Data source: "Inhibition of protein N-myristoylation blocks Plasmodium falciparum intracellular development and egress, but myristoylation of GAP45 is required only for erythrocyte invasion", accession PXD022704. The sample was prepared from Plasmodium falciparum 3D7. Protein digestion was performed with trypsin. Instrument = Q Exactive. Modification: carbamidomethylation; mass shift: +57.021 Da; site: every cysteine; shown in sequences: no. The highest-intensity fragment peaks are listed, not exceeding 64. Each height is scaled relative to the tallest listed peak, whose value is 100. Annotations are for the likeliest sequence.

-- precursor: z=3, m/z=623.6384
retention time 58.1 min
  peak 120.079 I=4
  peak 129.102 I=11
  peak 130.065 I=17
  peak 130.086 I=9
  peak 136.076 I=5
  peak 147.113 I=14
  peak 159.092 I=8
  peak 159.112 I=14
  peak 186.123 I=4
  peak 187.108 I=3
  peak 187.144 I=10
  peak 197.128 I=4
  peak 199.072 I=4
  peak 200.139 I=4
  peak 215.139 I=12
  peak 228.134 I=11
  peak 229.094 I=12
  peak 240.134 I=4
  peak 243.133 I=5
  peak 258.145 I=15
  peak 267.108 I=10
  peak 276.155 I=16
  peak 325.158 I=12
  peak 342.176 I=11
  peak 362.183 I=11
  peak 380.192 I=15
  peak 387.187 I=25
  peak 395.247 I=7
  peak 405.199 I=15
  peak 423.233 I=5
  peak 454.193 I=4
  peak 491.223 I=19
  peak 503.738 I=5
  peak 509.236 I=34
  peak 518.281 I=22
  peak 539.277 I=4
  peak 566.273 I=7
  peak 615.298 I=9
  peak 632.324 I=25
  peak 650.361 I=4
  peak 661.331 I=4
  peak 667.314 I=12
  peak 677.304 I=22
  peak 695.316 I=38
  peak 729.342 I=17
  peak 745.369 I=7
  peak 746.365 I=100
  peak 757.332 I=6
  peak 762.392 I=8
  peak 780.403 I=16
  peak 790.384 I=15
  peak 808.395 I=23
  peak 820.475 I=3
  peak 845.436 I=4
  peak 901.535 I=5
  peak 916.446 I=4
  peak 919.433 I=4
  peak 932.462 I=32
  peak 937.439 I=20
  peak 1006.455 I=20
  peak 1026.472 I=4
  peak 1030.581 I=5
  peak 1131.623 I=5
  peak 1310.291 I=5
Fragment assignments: y1 +K at 147.113 | y2 +E at 276.155 | y3 +E at 405.199 | y4 +I at 518.281 | y5 +N at 632.324 | y6 +N at 746.365 | y7 +V at 845.436 | y8 +S at 932.462 | y12++ at 745.369 | b2 +EI at 243.133 | b3 +H at 380.192 | b4 +E at 509.236 | b5 +W at 695.316 | b6 +L at 808.395 | b7 +E at 937.439 | y1-H2O at 129.102 | y1-NH3 at 130.086 | y2-H2O at 258.145 | y3-H2O at 387.187 | y5-NH3 at 615.298 | y6-NH3 at 729.342 | b3-H2O at 362.183 | b4-H2O at 491.223 | b5-H2O at 677.304 | b6-H2O at 790.384 | b7-H2O at 919.433 | b8-H2O at 1006.455 | b8-H2O++ at 503.738 | b11-H2O++ at 667.314 | a2 at 215.139 | a6 at 780.403 | int. SV-CO at 159.112 | int. SV at 187.108 | int. NI-CO at 200.139 | int. NI at 228.134 | int. NN at 229.094 | int. HE at 267.108 | int. NNI at 342.176 | int. IHEW at 566.273 | imm. W at 159.092
ID: EIHEWLESVNNIEEK, 0.99
Modifications: none; Molecular formula: C82H125N21O29; Matched intensity: 83%; Cleavages seen: 13 of 14; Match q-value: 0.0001; Protein: Apical merozoite protein (PF3D7_0419700, Q8I1P1); Protein positions: 177-191; Protein's organism: Plasmodium falciparum; Residues whose order the peaks leave open: E1-I2